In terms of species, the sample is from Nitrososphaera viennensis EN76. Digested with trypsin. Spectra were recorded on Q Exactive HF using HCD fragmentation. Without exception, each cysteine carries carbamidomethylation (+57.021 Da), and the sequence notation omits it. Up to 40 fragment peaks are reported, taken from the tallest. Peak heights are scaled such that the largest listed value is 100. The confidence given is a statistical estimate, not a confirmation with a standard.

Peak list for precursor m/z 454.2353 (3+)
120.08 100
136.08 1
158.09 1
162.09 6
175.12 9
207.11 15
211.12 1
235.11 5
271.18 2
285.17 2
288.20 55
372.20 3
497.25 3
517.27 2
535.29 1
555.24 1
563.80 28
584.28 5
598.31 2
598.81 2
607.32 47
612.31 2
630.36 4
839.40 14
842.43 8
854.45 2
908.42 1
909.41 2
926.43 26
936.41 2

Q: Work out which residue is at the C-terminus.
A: Arginine, symbol R.

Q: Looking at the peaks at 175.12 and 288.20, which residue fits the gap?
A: The interval measures 113.08 and matches leucine or isoleucine (L/I), residue mass 113.08.

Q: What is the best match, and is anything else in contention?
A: FSGARPDINDIR
Posterior probability: 0.99
Other possibilities: none

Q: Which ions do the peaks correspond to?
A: 120.08 imm. F | 158.09 y1-NH3 | 175.12 y1 | 207.11 a2 | 235.11 b2 | 271.18 y2-NH3 | 285.17 int GAR | 288.20 y2 | 372.20 int SGAR | 517.27 y4 | 535.29 y9++ | 555.24 int PDIND | 563.80 y10++ | 598.31 b6-H2O | 598.81 y11-NH3++ | 607.32 y11++ | 630.36 y5 | 842.43 y7